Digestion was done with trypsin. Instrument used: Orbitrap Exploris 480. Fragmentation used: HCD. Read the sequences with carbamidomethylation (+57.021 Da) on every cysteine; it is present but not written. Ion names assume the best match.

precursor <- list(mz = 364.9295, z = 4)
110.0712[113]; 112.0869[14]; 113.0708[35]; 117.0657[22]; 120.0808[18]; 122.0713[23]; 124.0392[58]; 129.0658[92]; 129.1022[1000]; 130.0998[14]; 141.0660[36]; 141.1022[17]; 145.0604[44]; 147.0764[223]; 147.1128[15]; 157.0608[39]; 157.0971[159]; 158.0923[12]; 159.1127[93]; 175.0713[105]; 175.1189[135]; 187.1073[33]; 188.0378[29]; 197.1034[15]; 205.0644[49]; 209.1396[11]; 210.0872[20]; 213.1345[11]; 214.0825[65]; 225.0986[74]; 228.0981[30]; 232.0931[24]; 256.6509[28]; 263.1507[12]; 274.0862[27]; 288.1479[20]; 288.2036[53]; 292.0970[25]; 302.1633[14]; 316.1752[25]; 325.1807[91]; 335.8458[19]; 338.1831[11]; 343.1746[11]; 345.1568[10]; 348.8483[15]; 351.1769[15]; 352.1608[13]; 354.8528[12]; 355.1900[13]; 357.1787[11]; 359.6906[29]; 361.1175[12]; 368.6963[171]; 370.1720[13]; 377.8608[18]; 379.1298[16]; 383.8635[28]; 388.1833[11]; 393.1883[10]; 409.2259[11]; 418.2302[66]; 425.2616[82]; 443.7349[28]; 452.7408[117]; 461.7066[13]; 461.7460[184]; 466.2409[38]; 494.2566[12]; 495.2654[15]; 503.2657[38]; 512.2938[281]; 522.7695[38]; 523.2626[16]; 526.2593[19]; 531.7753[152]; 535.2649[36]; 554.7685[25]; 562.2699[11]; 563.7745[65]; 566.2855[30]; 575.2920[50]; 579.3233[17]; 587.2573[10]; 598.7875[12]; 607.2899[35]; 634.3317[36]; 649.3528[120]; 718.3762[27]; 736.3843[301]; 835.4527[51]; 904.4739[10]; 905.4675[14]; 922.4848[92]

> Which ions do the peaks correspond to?
m/z 175.1189: y1
m/z 288.2036: y2
m/z 425.2616: y3
m/z 213.1345: y3^2+
m/z 512.2938: y4
m/z 256.6509: y4^2+
m/z 649.3528: y5
m/z 325.1807: y5^2+
m/z 736.3843: y6
m/z 368.6963: y6^2+
m/z 835.4527: y7
m/z 418.2302: y7^2+
m/z 922.4848: y8
m/z 461.7460: y8^2+
m/z 535.2649: y9^2+
m/z 357.1787: y9^3+
m/z 563.7745: y10^2+
m/z 607.2899: y11^2+
m/z 157.0971: b2
m/z 388.1833: b5
m/z 158.0923: y1-NH3
m/z 495.2654: y4-NH3
m/z 316.1752: y5-H2O^2+
m/z 718.3762: y6-H2O
m/z 359.6906: y6-H2O^2+
m/z 409.2259: y7-H2O^2+
m/z 904.4739: y8-H2O
m/z 452.7408: y8-H2O^2+
m/z 503.2657: y9-CH4SO^2+
m/z 526.2593: y9-H2O^2+
m/z 531.7753: y10-CH4SO^2+
m/z 554.7685: y10-H2O^2+
m/z 575.2920: y11-CH4SO^2+
m/z 370.1720: b5-H2O
m/z 129.1022: a2
m/z 117.0657: internal SG-CO
m/z 145.0604: internal SG
m/z 147.0764: internal SS-CO
m/z 157.0608: internal SS-H2O
m/z 159.1127: internal VS-CO
m/z 175.0713: internal SS
m/z 187.1073: internal VS
m/z 197.1034: internal SH-CO
m/z 205.0644: internal GM[Oxidation]
m/z 214.0825: internal SSG-H2O
m/z 225.0986: internal SH
m/z 232.0931: internal SSG
m/z 274.0862: internal SGM[Oxidation]-H2O
m/z 292.0970: internal SGM[Oxidation]
m/z 338.1831: internal SHI
m/z 379.1298: internal SSGM[Oxidation]
m/z 110.0712: Imm-H
m/z 112.0869: Imm-R-NH3

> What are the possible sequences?
GVSSGM[Oxidation]SVSHSHIR [99%]

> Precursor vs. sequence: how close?
The calculated m/z comes out at 364.9295, for an error of 0.0 ppm.